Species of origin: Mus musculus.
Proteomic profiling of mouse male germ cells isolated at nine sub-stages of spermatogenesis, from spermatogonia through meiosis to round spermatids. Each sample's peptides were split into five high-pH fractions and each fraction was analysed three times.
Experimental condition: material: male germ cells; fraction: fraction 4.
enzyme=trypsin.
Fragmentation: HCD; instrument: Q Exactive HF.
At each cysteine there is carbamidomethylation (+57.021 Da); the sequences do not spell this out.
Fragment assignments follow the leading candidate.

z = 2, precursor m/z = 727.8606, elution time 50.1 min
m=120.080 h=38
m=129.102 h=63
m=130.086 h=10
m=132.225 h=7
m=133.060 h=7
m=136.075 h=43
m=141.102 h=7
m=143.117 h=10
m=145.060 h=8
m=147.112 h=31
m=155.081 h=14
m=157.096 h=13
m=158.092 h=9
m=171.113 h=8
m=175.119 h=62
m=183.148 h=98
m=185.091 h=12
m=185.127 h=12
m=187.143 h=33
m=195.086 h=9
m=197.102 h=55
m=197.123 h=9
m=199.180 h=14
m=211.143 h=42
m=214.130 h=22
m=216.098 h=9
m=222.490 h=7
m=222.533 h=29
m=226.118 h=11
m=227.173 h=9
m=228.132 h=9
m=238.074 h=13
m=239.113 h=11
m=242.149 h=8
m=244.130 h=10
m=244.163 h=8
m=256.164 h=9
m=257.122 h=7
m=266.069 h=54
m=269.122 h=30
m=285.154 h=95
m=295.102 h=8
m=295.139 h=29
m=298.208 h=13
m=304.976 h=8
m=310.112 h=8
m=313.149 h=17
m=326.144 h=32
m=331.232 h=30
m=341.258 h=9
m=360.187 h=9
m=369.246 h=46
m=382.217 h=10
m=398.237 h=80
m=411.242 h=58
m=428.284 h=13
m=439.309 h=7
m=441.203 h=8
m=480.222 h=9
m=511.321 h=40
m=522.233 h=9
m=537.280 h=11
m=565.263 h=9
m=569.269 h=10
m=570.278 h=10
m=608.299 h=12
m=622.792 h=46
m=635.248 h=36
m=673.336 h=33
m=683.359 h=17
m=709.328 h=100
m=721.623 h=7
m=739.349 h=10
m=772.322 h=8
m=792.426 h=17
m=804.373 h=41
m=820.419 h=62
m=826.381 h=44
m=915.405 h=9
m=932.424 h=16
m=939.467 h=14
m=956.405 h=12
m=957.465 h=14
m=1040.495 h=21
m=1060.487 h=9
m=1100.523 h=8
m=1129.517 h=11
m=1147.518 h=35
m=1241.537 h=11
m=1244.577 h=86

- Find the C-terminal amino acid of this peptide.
  Arginine, i.e. R.

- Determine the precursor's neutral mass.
  1453.707 Da, obtained as 2 × (m/z − 1.00728).

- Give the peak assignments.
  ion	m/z
y1 +R	175.12
y3 +HV	411.24
y5 +FD	673.34
y6 +M	804.37
y7 +Q	932.42
y8 +Q	1060.49
y9 +S	1147.52
y10 +P	1244.58
y10²⁺	622.79
b2 +PL	211.14
y1-NH3	158.09
y7-NH3	915.41
y8-NH3²⁺	522.23
y9-H2O	1129.52
y9-H2O²⁺	565.26
a2	183.15
int. PSQ-H2O	295.14
int. PSQ	313.15
int. PSQQ	441.20
imm F	120.08

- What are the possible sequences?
  PLPSQQMFDHVR
How sure: very high
Close rivals: -

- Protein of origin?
  Protein disulfide-isomerase TMX3 (Tmx3, Q8BXZ1), residues 139 to 150.

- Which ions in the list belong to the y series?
  y1, y3, y5, y6, y7, y8, y9 and y10.

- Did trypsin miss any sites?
  None were missed.

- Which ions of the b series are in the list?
  b2.